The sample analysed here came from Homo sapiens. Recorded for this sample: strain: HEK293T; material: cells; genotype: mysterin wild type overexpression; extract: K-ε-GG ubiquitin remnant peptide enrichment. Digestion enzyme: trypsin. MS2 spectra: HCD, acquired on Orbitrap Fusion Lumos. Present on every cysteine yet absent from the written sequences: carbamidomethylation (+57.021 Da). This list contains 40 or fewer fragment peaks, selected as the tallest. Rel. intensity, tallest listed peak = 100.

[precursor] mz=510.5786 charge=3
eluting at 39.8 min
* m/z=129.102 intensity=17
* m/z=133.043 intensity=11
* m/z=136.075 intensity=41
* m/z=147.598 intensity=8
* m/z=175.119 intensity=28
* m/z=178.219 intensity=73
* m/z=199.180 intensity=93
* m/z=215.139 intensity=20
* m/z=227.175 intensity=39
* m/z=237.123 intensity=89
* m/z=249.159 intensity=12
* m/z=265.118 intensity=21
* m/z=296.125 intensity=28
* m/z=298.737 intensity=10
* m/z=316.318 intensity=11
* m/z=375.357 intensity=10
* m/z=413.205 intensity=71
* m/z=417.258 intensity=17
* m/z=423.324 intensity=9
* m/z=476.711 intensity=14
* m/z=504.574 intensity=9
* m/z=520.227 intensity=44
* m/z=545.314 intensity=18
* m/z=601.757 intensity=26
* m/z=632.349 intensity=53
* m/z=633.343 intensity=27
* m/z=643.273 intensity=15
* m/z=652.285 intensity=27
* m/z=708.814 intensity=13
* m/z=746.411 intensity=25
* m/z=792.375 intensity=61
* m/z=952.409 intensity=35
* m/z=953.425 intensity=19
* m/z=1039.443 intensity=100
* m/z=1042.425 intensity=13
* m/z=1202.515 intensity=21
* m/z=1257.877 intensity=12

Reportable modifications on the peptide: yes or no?
Yes. What should be reported: a diglycine remnant of ubiquitin on K10.

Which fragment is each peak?
* 175.119 = y1+ +R
* 417.258 = y2+ +K(+114.04)
* 545.314 = y3+ +Q
* 632.349 = y4+ +S
* 792.375 = y5+ +C
* 952.409 = y6+ +C
* 476.711 = y6++
* 1039.443 = y7+ +S
* 520.227 = y7++
* 1202.515 = y8+ +Y
* 601.757 = y8++
* 652.285 = y9++ +T
* 708.814 = y10++ +L
* 227.175 = b2+ +IL
* 643.273 = y9-H2O++
* 199.180 = a2+
* 504.574 = parent-H2O+++
* 215.139 = internal LT
* 237.123 = internal TY-CO
* 265.118 = internal TY
* 133.043 = C(cam) immonium
* 136.075 = Y immonium

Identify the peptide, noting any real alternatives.
ILTYSCCSQK(+114.04)R
Assignment confidence: confident, 99%

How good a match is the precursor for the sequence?
Expected m/z 510.5782; deviation +0.9 ppm.

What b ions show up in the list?
b2.

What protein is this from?
Solute carrier family 15 member 4 (SLC15A4, Q8N697), residues 263 to 273.